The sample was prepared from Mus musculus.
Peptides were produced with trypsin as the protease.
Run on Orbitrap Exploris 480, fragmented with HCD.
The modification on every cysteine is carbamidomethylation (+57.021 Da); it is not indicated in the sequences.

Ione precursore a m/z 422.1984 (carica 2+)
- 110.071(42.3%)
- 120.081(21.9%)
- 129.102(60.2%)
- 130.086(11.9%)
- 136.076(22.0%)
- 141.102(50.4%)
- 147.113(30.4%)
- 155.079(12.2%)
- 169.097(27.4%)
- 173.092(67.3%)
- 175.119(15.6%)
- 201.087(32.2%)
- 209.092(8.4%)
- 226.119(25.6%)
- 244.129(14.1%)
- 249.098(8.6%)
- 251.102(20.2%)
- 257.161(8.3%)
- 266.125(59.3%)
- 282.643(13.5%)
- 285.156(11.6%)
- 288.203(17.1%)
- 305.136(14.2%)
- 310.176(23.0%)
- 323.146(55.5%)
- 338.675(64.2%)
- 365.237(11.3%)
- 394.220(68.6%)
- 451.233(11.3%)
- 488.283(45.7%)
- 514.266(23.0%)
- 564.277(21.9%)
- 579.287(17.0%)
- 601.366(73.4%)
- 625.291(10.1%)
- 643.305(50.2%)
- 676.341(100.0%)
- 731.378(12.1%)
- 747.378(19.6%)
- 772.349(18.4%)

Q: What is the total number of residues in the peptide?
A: Length: 7 residues.

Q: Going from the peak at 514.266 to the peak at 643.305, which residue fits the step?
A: It works out to 129.039, which fits glutamate (E) (residue mass 129.043).

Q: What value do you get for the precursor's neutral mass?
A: Take the m/z, subtract 1.00728, multiply what remains by 2, and you get 842.382 Da.

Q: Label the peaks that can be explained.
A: y1 +K at 147.11, y2 +Y at 310.18, y4 +GF at 514.27, y5 +E at 643.31, y6 +E at 772.35, b2 +AE at 201.09, y1-H2O at 129.10, y1-NH3 at 130.09, a2 at 173.09, immonium F at 120.08, immonium Y at 136.08

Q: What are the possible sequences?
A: AEEGFYK, probability 99%

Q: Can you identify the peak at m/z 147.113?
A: m/z 147.113 = y1; the last residue (K), charge 1+.

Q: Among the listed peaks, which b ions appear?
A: b2.

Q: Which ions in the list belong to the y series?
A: y1, y2, y4, y5 and y6.

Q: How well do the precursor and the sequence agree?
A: The m/z calculates to 422.1978, so the error is +1.4 ppm.